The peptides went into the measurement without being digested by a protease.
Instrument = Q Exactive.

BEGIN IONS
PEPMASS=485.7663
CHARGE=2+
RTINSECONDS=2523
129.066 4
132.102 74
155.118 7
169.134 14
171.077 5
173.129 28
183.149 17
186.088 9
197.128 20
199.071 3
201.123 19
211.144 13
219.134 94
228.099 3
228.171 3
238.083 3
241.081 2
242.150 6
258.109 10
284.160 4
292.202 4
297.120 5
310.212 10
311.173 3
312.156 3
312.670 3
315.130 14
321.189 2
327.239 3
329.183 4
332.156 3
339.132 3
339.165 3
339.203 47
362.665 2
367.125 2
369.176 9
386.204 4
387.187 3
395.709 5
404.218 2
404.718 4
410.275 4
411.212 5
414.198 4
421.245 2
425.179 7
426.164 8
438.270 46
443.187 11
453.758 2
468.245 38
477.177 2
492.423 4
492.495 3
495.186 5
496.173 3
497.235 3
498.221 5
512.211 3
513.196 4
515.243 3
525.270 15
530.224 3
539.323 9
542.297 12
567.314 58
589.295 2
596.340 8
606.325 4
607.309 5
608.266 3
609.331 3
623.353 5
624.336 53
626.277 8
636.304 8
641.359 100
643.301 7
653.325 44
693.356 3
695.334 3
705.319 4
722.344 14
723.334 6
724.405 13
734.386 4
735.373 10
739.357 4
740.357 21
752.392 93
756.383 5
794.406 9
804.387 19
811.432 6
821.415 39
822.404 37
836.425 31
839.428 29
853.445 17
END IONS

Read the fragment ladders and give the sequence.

Precursor m/z 485.7663, charge 2+, neutral mass 969.518 Da.

y series, C-terminal residue first, counted from water plus a proton (19.018):
y1 132.102: +113.084 = L/I
y2 219.134: +87.032 = S
y4 404.218: +185.084 = possibly A + N, or G + Q
MH+ minus the last y ion: 566.31 = an unread stretch

The b ladder begins at 1.007 (a proton) and is read from the N-terminus:
b2 197.128: +196.121 = possibly P + V
b3 310.212: +113.084 = L/I
b4 438.270: +128.058 = Q
b5 567.314: +129.044 = E
b6 624.336: +57.022 = G
b7 752.392: +128.056 = Q
b8 839.428: +87.036 = S
From: last b ion; to: whole peptide (MH+ - H2O); difference: 113.09 = L/I

These singly charged ions give only part of the sequence: <196.121>LQEGQSL. Read L as L or I.

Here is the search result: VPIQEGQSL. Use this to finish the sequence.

VP weighs 196.121, for the gap of 196.121.
The peptide's calculated mass is 969.513 Da.

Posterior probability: 0.95
Assignments:
- 132.102: y1
- 169.134: a2
- 183.149: internal-PI-CO
- 186.088: internal-GQ
- 197.128: b2
- 201.123: y2-H2O
- 211.144: internal-PI
- 219.134: y2
- 242.150: internal-IQ
- 258.109: internal-QE
- 292.202: b3-H2O
- 297.120: internal-QEG-H2O
- 310.212: b3
- 315.130: internal-QEG
- 329.183: y3-H2O
- 339.203: internal-PIQ
- 386.204: y4-H2O
- 387.187: y4-NH3
- 404.218: y4
- 410.275: a4
- 421.245: b4-NH3
- 438.270: b4
- 443.187: internal-QEGQ
- 468.245: internal-PIQE
- 515.243: y5-H2O
- 525.270: internal-PIQEG
- 539.323: a5
- 567.314: b5
- 596.340: a6
- 606.325: b6-H2O
- 607.309: b6-NH3
- 624.336: b6
- 643.301: y6-H2O
- 653.325: internal-PIQEGQ
- 734.386: b7-H2O
- 735.373: b7-NH3
- 752.392: b7
- 756.383: y7-H2O
- 811.432: a8
- 821.415: b8-H2O
- 822.404: b8-NH3
- 839.428: b8
- 853.445: y8-H2O